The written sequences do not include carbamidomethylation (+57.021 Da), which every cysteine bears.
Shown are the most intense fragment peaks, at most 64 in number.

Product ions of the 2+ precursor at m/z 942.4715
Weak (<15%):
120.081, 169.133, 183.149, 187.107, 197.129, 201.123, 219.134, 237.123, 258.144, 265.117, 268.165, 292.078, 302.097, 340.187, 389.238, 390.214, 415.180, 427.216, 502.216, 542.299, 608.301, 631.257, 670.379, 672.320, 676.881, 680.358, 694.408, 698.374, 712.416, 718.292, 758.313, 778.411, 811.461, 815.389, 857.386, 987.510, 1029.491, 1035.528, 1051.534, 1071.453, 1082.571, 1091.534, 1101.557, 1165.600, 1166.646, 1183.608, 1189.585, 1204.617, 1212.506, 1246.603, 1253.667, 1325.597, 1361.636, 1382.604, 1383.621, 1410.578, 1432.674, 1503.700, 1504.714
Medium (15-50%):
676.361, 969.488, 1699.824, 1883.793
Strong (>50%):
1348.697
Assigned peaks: 201.123 y2-H2O | 219.134 y2 | 258.144 y3-H2O | 292.078 b2 | 389.238 y4 | 502.216 b4 | 631.257 b5 | 718.292 b6 | 1166.646 y12 | 1212.506 b11 | 1253.667 y13 | 1325.597 b12 | 1382.604 b13
Candidates:
1) MCPIESPEGPNIGLIGSL 0.90
Modified residues: only the fixed ones | Formula: C81H134N20O27S2 | Precursor error: +6.1 ppm | Matched intensity: 14% | From protein: DNA-directed RNA polymerase subunit beta (rpoB, A0A0V8RY46) | Protein positions: 464-481 | Measured neutral mass: 1882.928 Da | Termini: one end was not made by the enzyme | Order not fixed by the main ion series: M1-C2, P3-I4, P7-N11, I15-G16, S17-L18

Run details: Sampled organism(s): Schaalia odontolytica. Sample conditions: material: cell wall; medium: brain heart infusion (BHI) broth; time: 24 h growth; extract: mutanolysin-released cell wall proteins. Proteins were cut into peptides with trypsin. The data come from Orbitrap Fusion.